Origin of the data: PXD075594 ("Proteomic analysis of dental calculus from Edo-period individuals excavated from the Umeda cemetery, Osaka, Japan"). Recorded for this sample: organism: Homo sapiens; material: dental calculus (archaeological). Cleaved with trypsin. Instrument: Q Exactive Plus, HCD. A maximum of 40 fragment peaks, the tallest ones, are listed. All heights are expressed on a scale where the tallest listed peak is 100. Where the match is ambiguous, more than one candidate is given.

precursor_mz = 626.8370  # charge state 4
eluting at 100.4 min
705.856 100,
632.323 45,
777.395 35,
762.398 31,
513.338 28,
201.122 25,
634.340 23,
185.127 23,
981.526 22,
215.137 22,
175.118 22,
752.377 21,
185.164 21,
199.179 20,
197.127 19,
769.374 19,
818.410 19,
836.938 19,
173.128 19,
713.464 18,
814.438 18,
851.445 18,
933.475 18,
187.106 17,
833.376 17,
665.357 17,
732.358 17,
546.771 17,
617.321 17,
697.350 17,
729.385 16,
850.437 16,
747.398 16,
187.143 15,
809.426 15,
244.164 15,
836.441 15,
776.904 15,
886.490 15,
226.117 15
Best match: KITGLPENQIFGSGTVLDTARMR
P(correct): 90%
Could also be: none in contention
Modified residues: none; Elemental formula: C108H182N32O34S; Mass error: -1.1 ppm; Order not shown by the fragments: K1-L5, P6-Q9, G12-D18, T19-M22
Marked peaks:
- y1+, 175.118
- y5+, 634.340
- y12++, 632.323
- y13++, 705.856
- y14++, 762.398
- b5+, 513.338
- b9+, 981.526
- y13-NH3++, 697.350
- b8-NH3+, 836.441